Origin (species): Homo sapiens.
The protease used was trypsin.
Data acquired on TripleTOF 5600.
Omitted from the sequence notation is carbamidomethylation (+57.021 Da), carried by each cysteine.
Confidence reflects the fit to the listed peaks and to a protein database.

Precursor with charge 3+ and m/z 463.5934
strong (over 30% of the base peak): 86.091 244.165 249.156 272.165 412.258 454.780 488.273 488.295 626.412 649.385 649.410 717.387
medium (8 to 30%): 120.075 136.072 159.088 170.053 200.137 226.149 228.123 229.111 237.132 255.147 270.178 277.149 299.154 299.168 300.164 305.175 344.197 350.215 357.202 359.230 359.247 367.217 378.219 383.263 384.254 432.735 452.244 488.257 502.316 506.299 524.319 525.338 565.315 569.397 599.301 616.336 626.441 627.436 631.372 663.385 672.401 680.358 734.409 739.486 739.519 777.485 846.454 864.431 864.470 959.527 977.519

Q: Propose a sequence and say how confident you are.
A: LANILFTQELAR (very strong, 99%)

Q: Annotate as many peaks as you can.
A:
488.273 y4
616.336 y5
717.387 y6
864.470 y7
432.735 y7++
299.168 b3
412.258 b4
525.338 b5
672.401 b6
300.164 y5-NH3++
846.454 y7-H2O
959.527 y8-H2O

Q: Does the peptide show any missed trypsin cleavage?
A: The peptide contains none.